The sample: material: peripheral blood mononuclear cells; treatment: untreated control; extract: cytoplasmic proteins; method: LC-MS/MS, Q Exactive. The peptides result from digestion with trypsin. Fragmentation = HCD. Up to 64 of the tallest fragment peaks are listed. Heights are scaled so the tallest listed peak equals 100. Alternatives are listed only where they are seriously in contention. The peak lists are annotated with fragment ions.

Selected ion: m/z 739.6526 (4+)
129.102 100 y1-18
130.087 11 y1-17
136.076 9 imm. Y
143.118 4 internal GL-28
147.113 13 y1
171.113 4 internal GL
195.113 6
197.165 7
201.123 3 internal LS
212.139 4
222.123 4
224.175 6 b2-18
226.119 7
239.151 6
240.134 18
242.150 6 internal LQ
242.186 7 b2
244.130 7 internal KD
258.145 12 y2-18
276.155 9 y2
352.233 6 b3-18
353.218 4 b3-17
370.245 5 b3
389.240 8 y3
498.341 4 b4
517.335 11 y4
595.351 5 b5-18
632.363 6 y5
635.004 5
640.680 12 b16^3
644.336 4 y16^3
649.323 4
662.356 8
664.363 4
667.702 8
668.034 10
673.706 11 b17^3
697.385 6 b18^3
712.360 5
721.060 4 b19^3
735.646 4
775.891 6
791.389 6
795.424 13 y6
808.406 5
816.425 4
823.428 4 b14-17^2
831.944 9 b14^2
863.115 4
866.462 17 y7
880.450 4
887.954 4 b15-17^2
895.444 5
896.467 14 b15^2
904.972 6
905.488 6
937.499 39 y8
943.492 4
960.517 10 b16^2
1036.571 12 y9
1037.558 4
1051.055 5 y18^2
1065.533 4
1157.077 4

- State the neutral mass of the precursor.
  That works out to 2954.581 Da: (m/z − 1.00728) × 4.

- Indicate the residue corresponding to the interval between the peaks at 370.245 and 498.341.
  The gap amounts to 128.096; the matching residue is lysine (K) at residue mass 128.095.

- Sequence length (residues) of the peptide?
  25 residues.

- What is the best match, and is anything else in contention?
  KLQKDLEGLSQRHEEKVAAYDKLEK
Confidence: 0.99

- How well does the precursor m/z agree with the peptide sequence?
  With a calculated m/z of 739.6529, the error comes to -0.4 ppm.